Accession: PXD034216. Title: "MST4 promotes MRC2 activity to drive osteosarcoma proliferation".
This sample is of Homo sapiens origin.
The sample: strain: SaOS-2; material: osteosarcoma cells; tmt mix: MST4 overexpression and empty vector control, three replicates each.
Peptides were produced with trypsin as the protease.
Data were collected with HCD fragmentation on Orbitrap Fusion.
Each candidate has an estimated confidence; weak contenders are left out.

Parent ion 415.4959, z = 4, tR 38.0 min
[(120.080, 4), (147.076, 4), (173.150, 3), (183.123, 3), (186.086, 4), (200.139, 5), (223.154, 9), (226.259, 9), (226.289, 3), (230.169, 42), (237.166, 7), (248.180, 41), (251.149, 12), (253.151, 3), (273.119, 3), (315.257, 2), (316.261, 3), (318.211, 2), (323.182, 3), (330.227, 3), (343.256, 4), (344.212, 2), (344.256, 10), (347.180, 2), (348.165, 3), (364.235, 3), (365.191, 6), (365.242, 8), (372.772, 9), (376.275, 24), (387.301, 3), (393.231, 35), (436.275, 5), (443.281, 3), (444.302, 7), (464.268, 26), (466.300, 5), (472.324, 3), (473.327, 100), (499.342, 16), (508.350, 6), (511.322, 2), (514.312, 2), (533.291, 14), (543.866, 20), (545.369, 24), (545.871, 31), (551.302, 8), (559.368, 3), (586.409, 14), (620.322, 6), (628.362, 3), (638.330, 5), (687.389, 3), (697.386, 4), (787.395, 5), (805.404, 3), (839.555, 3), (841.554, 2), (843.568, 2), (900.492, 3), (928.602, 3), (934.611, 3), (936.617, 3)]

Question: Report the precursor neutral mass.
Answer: The neutral mass is 1657.954 Da, from (m/z − 1.00728) × 4.

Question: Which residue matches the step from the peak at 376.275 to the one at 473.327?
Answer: The spacing comes out at 97.052. That corresponds to proline (P), residue mass 97.053.

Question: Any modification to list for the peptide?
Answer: Yes, this peptide carries a TMT 6/10/11-plex tag on the N-terminus and a TMT 6/10/11-plex tag on K11.

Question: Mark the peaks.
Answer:
ion	m/z
y1 +K[TMT6plex]	376.275
y2 +P	473.327
y2++	237.166
y3 +L	586.409
y7++	511.322
b1 +[TMT6plex]-Y	393.231
b2 +A	464.268
b3 +S	551.302
b4 +S	638.330
b3-H2O	533.291
b4-H2O	620.322
b6-H2O	805.404
a1	365.242
a2	436.275
AN internal	186.086
LH-CO internal	223.154
LH internal	251.149
SAN internal	273.119
LHL internal	364.235
NLH internal	365.191
whole tag	230.169

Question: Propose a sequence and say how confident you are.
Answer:
1. [TMT6plex]-YASSANLHLPK[TMT6plex] [99%]

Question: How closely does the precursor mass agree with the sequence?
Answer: Theoretical m/z = 415.4962, thus error = -0.7 ppm.

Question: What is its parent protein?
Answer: Alpha-1-antiproteinase (SERPINA1, P34955, Bos taurus), residues 302 to 312.